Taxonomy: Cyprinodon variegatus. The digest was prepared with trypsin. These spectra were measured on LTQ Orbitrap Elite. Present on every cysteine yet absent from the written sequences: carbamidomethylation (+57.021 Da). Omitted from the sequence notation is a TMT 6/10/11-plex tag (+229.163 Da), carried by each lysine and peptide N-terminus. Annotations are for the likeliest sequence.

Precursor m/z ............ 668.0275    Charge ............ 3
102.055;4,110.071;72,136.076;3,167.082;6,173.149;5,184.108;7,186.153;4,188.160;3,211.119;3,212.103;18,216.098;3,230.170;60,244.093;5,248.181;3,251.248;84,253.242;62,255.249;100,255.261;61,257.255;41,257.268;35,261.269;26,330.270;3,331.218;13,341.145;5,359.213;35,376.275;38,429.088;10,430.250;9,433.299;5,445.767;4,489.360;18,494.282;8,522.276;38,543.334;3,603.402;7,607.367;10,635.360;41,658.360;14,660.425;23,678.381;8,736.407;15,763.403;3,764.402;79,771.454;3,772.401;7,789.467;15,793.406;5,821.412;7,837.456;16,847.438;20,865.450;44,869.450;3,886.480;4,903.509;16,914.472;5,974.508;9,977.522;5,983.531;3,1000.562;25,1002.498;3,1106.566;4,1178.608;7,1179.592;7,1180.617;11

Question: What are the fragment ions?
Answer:
- y1, 376.275
- y2, 489.360
- y3, 603.402
- y4, 660.425
- y5, 789.467
- y6, 903.509
- y7, 1000.562
- b1, 359.213
- b2, 522.276
- b3, 635.360
- b4, 764.402
- b5, 865.450
- y5-H2O, 771.454
- y6-NH3, 886.480
- y7-NH3, 983.531
- b5-H2O, 847.438
- a1, 331.218
- a2, 494.282
- a3, 607.367
- a4, 736.407
- a5, 837.456
- internal PN-CO, 184.108
- internal PN, 212.103
- internal NE-CO, 216.098
- internal NE, 244.093
- internal PNE, 341.145
- imm E, 102.055
- imm H, 110.071
- imm Y, 136.076
- whole tag, 230.170

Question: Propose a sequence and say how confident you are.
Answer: EYLETHPNEGNLK - 0.99

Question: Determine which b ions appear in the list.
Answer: b1, b2, b3, b4 and b5.

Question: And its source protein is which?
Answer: Gap junction protein (A0A3Q2DI72), residues 108 to 120.

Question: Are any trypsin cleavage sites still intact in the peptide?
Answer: None.